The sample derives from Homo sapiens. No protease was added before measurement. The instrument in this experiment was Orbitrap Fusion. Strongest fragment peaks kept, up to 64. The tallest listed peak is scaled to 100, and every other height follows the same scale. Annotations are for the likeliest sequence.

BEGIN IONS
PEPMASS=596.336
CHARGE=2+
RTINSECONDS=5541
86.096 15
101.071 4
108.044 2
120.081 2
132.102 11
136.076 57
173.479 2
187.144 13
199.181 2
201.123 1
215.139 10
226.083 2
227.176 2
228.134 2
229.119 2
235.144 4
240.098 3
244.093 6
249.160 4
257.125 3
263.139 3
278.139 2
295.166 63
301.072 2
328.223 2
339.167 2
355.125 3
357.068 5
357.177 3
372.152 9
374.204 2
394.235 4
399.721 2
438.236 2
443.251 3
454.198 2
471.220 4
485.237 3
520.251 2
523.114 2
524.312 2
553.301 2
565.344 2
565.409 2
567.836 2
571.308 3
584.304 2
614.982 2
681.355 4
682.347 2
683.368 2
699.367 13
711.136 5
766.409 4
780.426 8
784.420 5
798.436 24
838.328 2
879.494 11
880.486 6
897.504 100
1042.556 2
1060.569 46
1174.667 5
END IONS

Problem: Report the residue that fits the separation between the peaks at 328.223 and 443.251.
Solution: The residue matching the gap of 115.028 is aspartate (D), residue mass 115.027.

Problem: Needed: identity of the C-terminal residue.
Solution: The residue is leucine or isoleucine (L/I).

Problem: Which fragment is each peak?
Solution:
* 897.504 = b8
* 295.166 = y2
* 136.076 = Imm-Y
* 1060.569 = b9
* 798.436 = b7
* 86.096 = Imm-L/I
* 187.144 = a2
* 699.367 = b6
* 132.102 = y1
* 879.494 = b8-H2O
* 215.139 = b2
* 372.152 = internal-DQQ
* 780.426 = b7-H2O
* 880.486 = b8-NH3
* 244.093 = internal-DQ
* 471.220 = internal-DQQV
* 681.355 = b6-H2O
* 101.071 = Imm-Q
* 394.235 = y3
* 235.144 = internal-VY-CO
* 571.308 = b5
* 263.139 = internal-VY
* 357.177 = internal-IDQ
* 485.237 = internal-IDQQ
* 257.125 = internal-QQ
* 443.251 = b4
* 228.134 = internal-QV
* 229.119 = internal-ID
* 1042.556 = b9-H2O
* 328.223 = b3
* 199.181 = internal-LI-CO
* 553.301 = b5-H2O
* 227.176 = internal-LI
* 682.347 = b6-NH3
* 201.123 = internal-ID-CO

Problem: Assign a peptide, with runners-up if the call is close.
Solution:
1) TLIDQQVVYI, high

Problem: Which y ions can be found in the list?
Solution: y1, y2 and y3.

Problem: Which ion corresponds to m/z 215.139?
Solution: Ion b2 is the peak at m/z 215.139: the first 2 residues (TL), charge 1+.